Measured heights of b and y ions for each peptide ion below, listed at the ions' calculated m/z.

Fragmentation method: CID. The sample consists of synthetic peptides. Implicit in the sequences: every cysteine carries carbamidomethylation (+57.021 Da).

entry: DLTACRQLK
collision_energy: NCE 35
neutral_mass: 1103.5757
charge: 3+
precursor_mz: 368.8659
masses: [147.113, 194.631, 229.118, 260.197, 272.682, 330.166, 352.697, 359.171, 388.216, 388.255, 401.203, 423.200, 438.740, 479.742, 495.282, 544.357, 561.234, 704.387, 775.424, 845.393]
heights: [15, 2, 16, 5, 6, 100, 8, 24, 5, 5, 13, 11, 69, 52, 20, 8, 9, 1, 1, 1]
label: ["y1+", "y3++", "b2+", "y2+", "y4++", "b3+", "y5++", "b6++", "y6++", "y3+", "b4+", "b7++", "y7++", "b8++", "y8++", "y4+", "b5+", "y5+", "y6+", "b7+"]

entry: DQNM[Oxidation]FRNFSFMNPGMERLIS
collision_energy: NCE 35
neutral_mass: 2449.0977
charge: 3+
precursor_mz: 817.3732
masses: [244.093, 309.184, 332.218, 358.136, 403.215, 451.742, 488.319, 505.171, 535.230, 574.284, 578.746, 617.362, 647.818, 652.240, 652.280, 691.334, 717.800, 748.402, 764.868, 774.822, 805.424, 808.341, 821.889, 823.348, 851.859, 899.940, 902.476, 917.379, 922.384, 973.474, 981.900, 1016.519, 1046.992, 1059.951, 1069.452, 1104.013, 1116.493, 1147.560, 1156.484, 1173.035, 1294.628, 1303.552, 1381.660, 1434.593, 1528.729, 1548.636]
heights: [1, 1, 1, 2, 1, 3, 3, 1, 1, 9, 2, 3, 3, 10, 10, 5, 8, 3, 100, 15, 8, 20, 1, 1, 2, 2, 16, 4, 2, 3, 3, 8, 2, 5, 3, 3, 43, 2, 1, 3, 1, 3, 1, 1, 1, 2]
label: ["b2+", "y5++", "y3+", "b3+", "y7++", "y8++", "y4+", "b4+", "b8++", "y10++", "b9++", "y5+", "y11++", "b5+", "b10++", "y12++", "b11++", "y6+", "y13++", "b12++", "y7+", "b6+", "y14++", "b13++", "b14++", "y15++", "y8+", "b15++", "b7+", "y16++", "b16++", "y9+", "y17++", "b17++", "b8+", "y18++", "b18++", "y10+", "b9+", "b19++", "y11+", "b10+", "y12+", "b11+", "y13+", "b12+"]

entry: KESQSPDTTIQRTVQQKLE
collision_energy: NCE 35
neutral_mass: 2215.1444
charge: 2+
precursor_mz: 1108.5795
masses: [345.177, 389.239, 473.235, 517.298, 544.267, 560.267, 565.320, 608.296, 645.357, 657.320, 672.386, 722.910, 744.425, 772.347, 780.423, 786.405, 828.949, 845.473, 850.434, 872.465, 873.395, 914.463, 936.495, 974.443, 978.511, 980.011, 1001.574, 1035.053, 1044.532, 1087.527]
heights: [1, 3, 1, 2, 1, 2, 1, 1, 2, 1, 1, 3, 2, 31, 1, 2, 3, 3, 5, 3, 2, 13, 2, 2, 73, 37, 8, 100, 24, 3]
label: ["b3+", "y3+", "b4+", "y4+", "b10++", "b5+", "y9++", "b11++", "y5+", "b6+", "y11++", "y12++", "y6+", "b7+", "y13++", "b14++", "y14++", "y7+", "b15++", "y15++", "b8+", "b16++", "y16++", "b9+", "b17++", "y17++", "y8+", "b18++", "y18++", "b10+"]

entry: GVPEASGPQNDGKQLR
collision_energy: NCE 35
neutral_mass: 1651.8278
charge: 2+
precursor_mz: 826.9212
masses: [254.150, 288.203, 383.193, 416.262, 454.230, 479.757, 528.283, 541.262, 544.357, 556.794, 598.283, 600.310, 601.378, 619.294, 635.829, 683.323, 695.336, 700.350, 716.405, 798.410, 823.394, 830.448, 937.437, 958.506, 1052.464, 1055.559, 1109.486, 1112.581, 1199.613, 1237.581, 1270.650, 1365.639, 1399.692, 1478.723, 1496.745]
heights: [1, 5, 1, 18, 7, 1, 6, 9, 5, 14, 8, 39, 100, 1, 99, 1, 1, 7, 17, 4, 1, 6, 2, 3, 28, 71, 1, 78, 62, 7, 21, 4, 5, 12, 9]
label: ["b3+", "y2+", "b4+", "y3+", "b5+", "y8++", "y9++", "b6+", "y4+", "y10++", "b7+", "y11++", "y5+", "b13++", "y12++", "b14++", "b8+", "y13++", "y6+", "y15++", "b9+", "y7+", "b10+", "y8+", "b11+", "y9+", "b12+", "y10+", "y11+", "b13+", "y12+", "b14+", "y13+", "b15+", "y14+"]

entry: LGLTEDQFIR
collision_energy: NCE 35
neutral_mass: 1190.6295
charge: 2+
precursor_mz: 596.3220
masses: [171.113, 175.119, 284.197, 288.203, 339.682, 385.245, 404.203, 435.271, 454.727, 511.269, 514.287, 539.780, 563.330, 629.314, 678.357, 757.373, 807.400, 904.441, 908.447, 1017.525, 1021.531, 1078.553]
heights: [1, 8, 10, 14, 3, 11, 26, 23, 10, 63, 10, 19, 34, 12, 58, 6, 75, 7, 100, 13, 8, 18]
label: ["b2+", "y1+", "b3+", "y2+", "y5++", "b4+", "y6++", "y3+", "y7++", "y8++", "b5+", "y9++", "y4+", "b6+", "y5+", "b7+", "y6+", "b8+", "y7+", "b9+", "y8+", "y9+"]

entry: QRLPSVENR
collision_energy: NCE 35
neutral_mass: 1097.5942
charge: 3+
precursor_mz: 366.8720
masses: [143.087, 145.085, 175.119, 199.629, 209.606, 248.156, 259.140, 285.167, 289.162, 291.672, 341.206, 351.182, 398.251, 405.727, 407.725, 418.204, 462.749, 485.775, 495.304, 517.273, 582.336, 604.305, 681.404, 701.358, 810.447]
heights: [1, 1, 3, 1, 4, 3, 21, 5, 24, 23, 25, 12, 15, 11, 7, 100, 3, 7, 1, 24, 19, 8, 5, 1, 1]
label: ["b2++", "y2++", "y1+", "b3++", "y3++", "b4++", "y4++", "b2+", "y2+", "b5++", "b6++", "y6++", "b3+", "b7++", "y7++", "y3+", "b8++", "y8++", "b4+", "y4+", "b5+", "y5+", "b6+", "y6+", "b7+"]

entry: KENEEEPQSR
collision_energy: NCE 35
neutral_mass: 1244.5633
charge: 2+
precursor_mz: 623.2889
masses: [175.119, 258.145, 262.151, 372.188, 373.177, 380.161, 390.210, 437.699, 487.262, 494.720, 501.230, 536.233, 559.241, 616.305, 630.273, 745.348, 759.316, 856.368, 874.390, 984.427, 988.433, 1071.459, 1117.476]
heights: [4, 17, 2, 4, 3, 2, 2, 3, 15, 53, 5, 6, 100, 10, 1, 1, 73, 5, 24, 2, 87, 7, 8]
label: ["y1+", "b2+", "y2+", "b3+", "y6++", "b6++", "y3+", "y7++", "y4+", "y8++", "b4+", "b9++", "y9++", "y5+", "b5+", "y6+", "b6+", "b7+", "y7+", "b8+", "y8+", "b9+", "y9+"]

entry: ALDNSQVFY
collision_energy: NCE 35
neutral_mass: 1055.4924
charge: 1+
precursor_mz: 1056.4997
masses: [300.155, 329.150, 414.198, 428.218, 501.230, 556.277, 629.289, 643.309, 728.357, 757.352, 872.378, 875.426, 985.463]
heights: [1, 1, 2, 3, 4, 5, 21, 3, 100, 2, 4, 87, 1]
label: ["b3+", "y2+", "b4+", "y3+", "b5+", "y4+", "b6+", "y5+", "b7+", "y6+", "y7+", "b8+", "y8+"]

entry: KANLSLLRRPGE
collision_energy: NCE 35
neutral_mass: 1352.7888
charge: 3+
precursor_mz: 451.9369
masses: [148.060, 157.595, 200.139, 205.082, 214.137, 229.622, 257.653, 302.135, 307.672, 314.182, 314.195, 364.214, 370.737, 420.756, 427.266, 448.787, 458.236, 464.272, 514.298, 520.814, 526.838, 575.364, 577.836, 603.875, 613.354, 614.337, 627.382, 727.421, 740.466, 840.505, 896.568, 927.537]
heights: [1, 1, 1, 1, 1, 1, 1, 2, 1, 1, 1, 1, 1, 1, 1, 1, 1, 3, 1, 6, 1, 1, 37, 1, 100, 72, 3, 1, 1, 1, 1, 1]
label: ["y1+", "b3++", "b2+", "y2+", "b4++", "y4++", "b5++", "y3+", "y5++", "b3+", "b6++", "y6++", "b7++", "y7++", "b4+", "b8++", "y4+", "y8++", "b5+", "y9++", "b9++", "b10++", "y10++", "b11++", "y11++", "y5+", "b6+", "y6+", "b7+", "y7+", "b8+", "y8+"]

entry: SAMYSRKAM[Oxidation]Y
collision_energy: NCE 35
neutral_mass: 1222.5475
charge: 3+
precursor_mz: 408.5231
masses: [159.076, 182.081, 290.117, 329.117, 342.679, 348.660, 386.195, 400.154, 448.226, 453.180, 467.726, 521.744, 528.249, 533.246, 540.212, 568.765, 684.350, 771.382, 934.445]
heights: [8, 1, 1, 1, 1, 1, 2, 1, 1, 1, 17, 2, 1, 100, 1, 9, 1, 1, 1]
label: ["b2+", "y1+", "b3+", "y2+", "y5++", "b6++", "y6++", "y3+", "b8++", "b4+", "y7++", "b9++", "y4+", "y8++", "b5+", "y9++", "y5+", "y6+", "y7+"]

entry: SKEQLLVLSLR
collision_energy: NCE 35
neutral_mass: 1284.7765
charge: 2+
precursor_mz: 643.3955
masses: [216.134, 288.203, 294.197, 345.177, 350.205, 375.235, 407.281, 456.282, 471.311, 473.235, 488.319, 535.832, 556.340, 586.320, 587.388, 599.880, 699.404, 700.472, 798.472, 813.556, 911.556, 941.614, 998.588, 1070.657, 1111.672]
heights: [15, 6, 1, 13, 1, 34, 1, 8, 2, 5, 60, 2, 1, 24, 73, 14, 29, 96, 37, 50, 30, 57, 7, 100, 5]
label: ["b2+", "y2+", "y5++", "b3+", "b6++", "y3+", "y7++", "b8++", "y8++", "b4+", "y4+", "y9++", "b10++", "b5+", "y5+", "y10++", "b6+", "y6+", "b7+", "y7+", "b8+", "y8+", "b9+", "y9+", "b10+"]